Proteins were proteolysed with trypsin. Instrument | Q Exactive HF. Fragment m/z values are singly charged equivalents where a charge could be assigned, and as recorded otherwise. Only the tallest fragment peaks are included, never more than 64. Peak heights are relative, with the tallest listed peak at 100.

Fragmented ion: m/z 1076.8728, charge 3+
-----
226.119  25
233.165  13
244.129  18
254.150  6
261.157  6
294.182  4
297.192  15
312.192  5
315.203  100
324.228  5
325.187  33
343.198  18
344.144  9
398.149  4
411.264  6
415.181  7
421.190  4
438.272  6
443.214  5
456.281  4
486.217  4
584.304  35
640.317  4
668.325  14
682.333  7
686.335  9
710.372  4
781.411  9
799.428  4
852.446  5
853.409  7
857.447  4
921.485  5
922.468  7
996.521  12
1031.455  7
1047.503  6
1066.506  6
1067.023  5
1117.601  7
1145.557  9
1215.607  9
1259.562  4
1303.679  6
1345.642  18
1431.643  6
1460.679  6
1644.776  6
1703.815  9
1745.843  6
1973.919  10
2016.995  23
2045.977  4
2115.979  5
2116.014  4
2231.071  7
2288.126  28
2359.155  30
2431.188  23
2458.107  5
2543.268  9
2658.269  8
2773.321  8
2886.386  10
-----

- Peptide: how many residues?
  Its length is 32 residues.

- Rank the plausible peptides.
  AATVIDDLAAGVDGTITALDAYDRQQPGDPAK - 0.99

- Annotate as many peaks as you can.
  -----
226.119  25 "b3-H2O"
233.165  13 "?"
244.129  18 "b3"
254.150  6 "?"
261.157  6 "?"
294.182  4 "?"
297.192  15 "y3-H2O"
312.192  5 "?"
315.203  100 "y3"
324.228  5 "?"
325.187  33 "b4-H2O"
343.198  18 "b4"
344.144  9 "internal IDD"
398.149  4 "?"
411.264  6 "?"
415.181  7 "internal DDLA"
421.190  4 "?"
438.272  6 "b5-H2O"
443.214  5 "internal VIDD"
456.281  4 "b5"
486.217  4 "?"
584.304  35 "y6"
640.317  4 "?"
668.325  14 "b7-H2O"
682.333  7 "?"
686.335  9 "b7"
710.372  4 "?"
781.411  9 "b8-H2O"
799.428  4 "b8"
852.446  5 "b9-H2O"
853.409  7 "?"
857.447  4 "?"
921.485  5 "?"
922.468  7 "?"
996.521  12 "y9"
1031.455  7 "?"
1047.503  6 "?"
1066.506  6 "y20^2+"
1067.023  5 "?"
1117.601  7 "?"
1145.557  9 "?"
1215.607  9 "y24^2+"
1259.562  4 "?"
1303.679  6 "?"
1345.642  18 "y12"
1431.643  6 "?"
1460.679  6 "y13"
1644.776  6 "y15"
1703.815  9 "?"
1745.843  6 "y16"
1973.919  10 "?"
2016.995  23 "y19"
2045.977  4 "?"
2115.979  5 "?"
2116.014  4 "?"
2231.071  7 "y21"
2288.126  28 "y22"
2359.155  30 "y23"
2431.188  23 "?"
2458.107  5 "?"
2543.268  9 "y25"
2658.269  8 "y26"
2773.321  8 "y27"
2886.386  10 "y28"
-----

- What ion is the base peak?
  The annotation at m/z 315.203 is y3, which stands for the last 3 residues (PAK), charge 1+.

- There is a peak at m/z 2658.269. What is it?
  The annotation at m/z 2658.269 is y26, which stands for the last 26 residues (DLAAGVDGTITALDAYDRQQPGDPAK), charge 1+.

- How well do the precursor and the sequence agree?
  The deviation from the calculated m/z of 1076.8721 is +0.6 ppm.

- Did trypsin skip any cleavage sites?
  1 missed, following R24.